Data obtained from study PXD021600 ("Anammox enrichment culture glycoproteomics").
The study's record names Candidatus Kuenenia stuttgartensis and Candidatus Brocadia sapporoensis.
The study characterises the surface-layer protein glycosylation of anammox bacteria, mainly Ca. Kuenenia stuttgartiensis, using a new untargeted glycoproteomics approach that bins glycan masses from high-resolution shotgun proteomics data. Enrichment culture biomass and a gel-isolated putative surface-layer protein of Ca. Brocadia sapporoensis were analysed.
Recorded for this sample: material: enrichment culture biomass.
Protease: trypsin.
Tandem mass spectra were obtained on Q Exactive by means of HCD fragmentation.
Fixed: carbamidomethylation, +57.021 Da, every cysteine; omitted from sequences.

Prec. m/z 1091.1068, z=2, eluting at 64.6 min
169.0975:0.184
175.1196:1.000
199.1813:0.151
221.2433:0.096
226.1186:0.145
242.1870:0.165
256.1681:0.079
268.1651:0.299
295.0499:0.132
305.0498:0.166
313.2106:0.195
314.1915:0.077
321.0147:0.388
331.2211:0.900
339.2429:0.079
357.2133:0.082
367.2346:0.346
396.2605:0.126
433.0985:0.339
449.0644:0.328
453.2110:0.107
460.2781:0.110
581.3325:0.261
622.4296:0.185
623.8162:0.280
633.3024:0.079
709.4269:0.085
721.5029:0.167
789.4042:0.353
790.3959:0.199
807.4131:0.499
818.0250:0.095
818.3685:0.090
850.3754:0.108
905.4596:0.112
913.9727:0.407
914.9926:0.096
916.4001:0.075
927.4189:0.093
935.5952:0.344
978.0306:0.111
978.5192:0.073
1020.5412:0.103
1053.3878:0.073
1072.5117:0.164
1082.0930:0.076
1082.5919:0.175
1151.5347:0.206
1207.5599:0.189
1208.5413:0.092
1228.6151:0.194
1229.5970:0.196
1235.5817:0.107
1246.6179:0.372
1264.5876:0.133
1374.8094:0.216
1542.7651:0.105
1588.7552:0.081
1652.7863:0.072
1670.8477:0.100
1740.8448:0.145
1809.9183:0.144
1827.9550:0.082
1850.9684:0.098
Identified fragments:
  175.1196 y1
  331.2211 y2
  807.4131 y6
  1246.6179 y10
  623.8162 y10^2+
  913.9727 y16^2+
  978.0306 y17^2+
  622.4296 b6
  721.5029 b7
  935.5952 b9
  1374.8094 b13
  1850.9684 b17
  313.2106 y2-H2O
  314.1915 y2-NH3
  789.4042 y6-H2O
  790.3959 y6-NH3
  1228.6151 y10-H2O
  1229.5970 y10-NH3
  1542.7651 y13-NH3
  1809.9183 y16-NH3
  905.4596 y16-NH3^2+
  199.1813 a2
  1082.0930 parent-H2O^2+
  1082.5919 parent-NH3^2+
  169.0975 internal PA
  242.1870 internal LK
  268.1651 internal PAV
  339.2429 internal LKP
  367.2346 internal PAVV
  396.2605 internal KPAV
  581.3325 internal PAVVVD
Call: LLKPAVVVDNPLDTYPDRR, probability 90%
Modified residues: none | Molecular formula: C98H161N27O29 | Monoisotopic mass: 2180.1954 Da | Matched intensity: 65% | Cleavages seen: 8 of 18 | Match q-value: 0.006 | Stretches of unproven order: P4-V6, V8-D9, N10-D13, T14-D17